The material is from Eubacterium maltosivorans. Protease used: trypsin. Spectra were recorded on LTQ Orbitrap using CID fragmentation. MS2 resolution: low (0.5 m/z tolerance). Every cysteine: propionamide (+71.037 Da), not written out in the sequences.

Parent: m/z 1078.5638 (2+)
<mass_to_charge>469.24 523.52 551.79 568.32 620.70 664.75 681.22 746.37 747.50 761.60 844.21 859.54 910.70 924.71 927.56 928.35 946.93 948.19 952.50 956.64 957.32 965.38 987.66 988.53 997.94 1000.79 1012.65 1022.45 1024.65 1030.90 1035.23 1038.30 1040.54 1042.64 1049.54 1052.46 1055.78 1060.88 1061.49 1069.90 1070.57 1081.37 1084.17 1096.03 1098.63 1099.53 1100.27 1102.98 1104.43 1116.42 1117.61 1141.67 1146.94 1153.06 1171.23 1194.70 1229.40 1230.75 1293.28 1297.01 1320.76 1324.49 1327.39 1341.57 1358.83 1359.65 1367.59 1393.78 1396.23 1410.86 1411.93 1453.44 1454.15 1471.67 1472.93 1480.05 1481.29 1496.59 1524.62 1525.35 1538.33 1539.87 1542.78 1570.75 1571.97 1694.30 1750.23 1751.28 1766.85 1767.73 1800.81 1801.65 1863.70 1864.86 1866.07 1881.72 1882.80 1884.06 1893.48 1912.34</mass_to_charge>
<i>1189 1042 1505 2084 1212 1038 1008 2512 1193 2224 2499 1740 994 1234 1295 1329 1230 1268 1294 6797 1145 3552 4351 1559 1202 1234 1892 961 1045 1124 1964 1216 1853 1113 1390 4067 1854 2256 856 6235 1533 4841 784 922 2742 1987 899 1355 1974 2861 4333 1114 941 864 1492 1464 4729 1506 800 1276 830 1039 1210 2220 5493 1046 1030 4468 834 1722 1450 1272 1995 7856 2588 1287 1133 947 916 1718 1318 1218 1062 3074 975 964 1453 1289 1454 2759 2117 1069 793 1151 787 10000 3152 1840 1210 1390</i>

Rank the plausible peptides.
VQQDDVIEIEKLNLEDGAK
Confidence in the match: almost certain

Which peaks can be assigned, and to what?
y7 746.37; y7 13C 747.50; y8 859.54; y17 2+ 965.38; y9 987.66; y9 13C 988.53; b9-H2O 1022.45; b9 1040.54; parent-H2O 2+ 1069.90; y10 1116.42; y11 1229.40; y12-NH3 1341.57; y12 1358.83; y12 13C 1359.65; y13 1471.67; b13 1524.62; y14 1570.75; b15 1766.85; y16 1800.81; y16 13C 1801.65; b16-H2O 1863.70; b16-NH3 1864.86; b16 1881.72; b16 13C 1882.80

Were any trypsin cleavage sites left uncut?
missed=1; after K11.

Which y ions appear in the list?
y7, y8, y9, y10, y11, y12, y13, y14, y16 and y17.

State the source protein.
Large ribosomal subunit protein bL21 (rplU, A0A4P9C3V0), residues 14 to 32.